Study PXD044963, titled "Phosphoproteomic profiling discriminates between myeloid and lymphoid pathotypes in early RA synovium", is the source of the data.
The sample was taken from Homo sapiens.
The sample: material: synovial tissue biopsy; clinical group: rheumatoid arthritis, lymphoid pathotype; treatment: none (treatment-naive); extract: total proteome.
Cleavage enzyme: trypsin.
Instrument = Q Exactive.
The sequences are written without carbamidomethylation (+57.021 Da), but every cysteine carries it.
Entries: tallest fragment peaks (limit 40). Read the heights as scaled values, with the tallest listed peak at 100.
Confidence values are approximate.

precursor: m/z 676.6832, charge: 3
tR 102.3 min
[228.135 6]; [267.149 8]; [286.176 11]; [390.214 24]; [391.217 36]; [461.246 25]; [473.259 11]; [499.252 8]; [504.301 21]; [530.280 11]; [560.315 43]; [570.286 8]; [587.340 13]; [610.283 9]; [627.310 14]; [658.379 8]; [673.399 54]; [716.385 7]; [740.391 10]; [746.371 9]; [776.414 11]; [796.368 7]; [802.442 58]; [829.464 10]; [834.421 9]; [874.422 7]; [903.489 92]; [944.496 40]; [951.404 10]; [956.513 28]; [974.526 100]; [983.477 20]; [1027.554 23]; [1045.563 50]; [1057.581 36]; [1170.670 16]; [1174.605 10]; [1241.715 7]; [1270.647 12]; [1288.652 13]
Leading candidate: LNEAAAGLNQ[Deamidated]AATELVQASR - 90% or LNEAAAGLN[Deamidated]QAATELVQASR - 10%
Modifications: deamidation on Q10
Precursor mass error: -0.3 ppm
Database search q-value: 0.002
Protein's organism: Homo sapiens
Observed mass: 2027.028 Da
Labelled peaks (top candidate): {"y4": 461.246, "y5": 560.315, "y6": 673.399, "y7": 802.442, "y8": 903.489, "y9": 974.526, "y10": 1045.563, "y11": 1174.605, "y12": 1288.652, "b2": 228.135, "b5": 499.252, "b6": 570.286, "b7": 627.310, "b8": 740.391, "b10": 983.477, "y9-H2O": 956.513, "y10-H2O": 1027.554, "y12-H2O": 1270.647, "b7-NH3": 610.283}